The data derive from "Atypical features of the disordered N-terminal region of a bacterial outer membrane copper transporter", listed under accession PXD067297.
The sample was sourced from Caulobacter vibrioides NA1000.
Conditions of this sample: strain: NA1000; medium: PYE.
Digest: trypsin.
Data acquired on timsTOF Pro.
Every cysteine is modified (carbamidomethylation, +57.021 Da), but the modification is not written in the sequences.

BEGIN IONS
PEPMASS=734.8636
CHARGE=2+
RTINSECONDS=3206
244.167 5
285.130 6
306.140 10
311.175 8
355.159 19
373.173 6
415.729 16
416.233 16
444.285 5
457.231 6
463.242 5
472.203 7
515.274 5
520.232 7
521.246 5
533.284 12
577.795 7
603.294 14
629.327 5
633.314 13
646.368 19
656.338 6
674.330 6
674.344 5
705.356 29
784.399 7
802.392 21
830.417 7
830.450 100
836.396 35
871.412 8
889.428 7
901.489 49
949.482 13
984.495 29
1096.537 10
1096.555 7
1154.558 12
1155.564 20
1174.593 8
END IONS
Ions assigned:
- y2 +PK, 244.167
- y5 +AAE, 515.274
- y6 +W(+3.99), 705.356
- y7 +M, 836.396
- y8 +L, 949.482
- y9 +F, 1096.555
- b4, 373.173
- b5 +F, 520.232
- b6 +L, 633.314
- b4-H2O, 355.159
Likeliest peptide: DVSAFLMW(+3.99)AAEPK
Estimated confidence: fairly high, 90%
Not ruled out: none
Modifications: oxidation to kynurenine on W8
Intensity explained: 24%
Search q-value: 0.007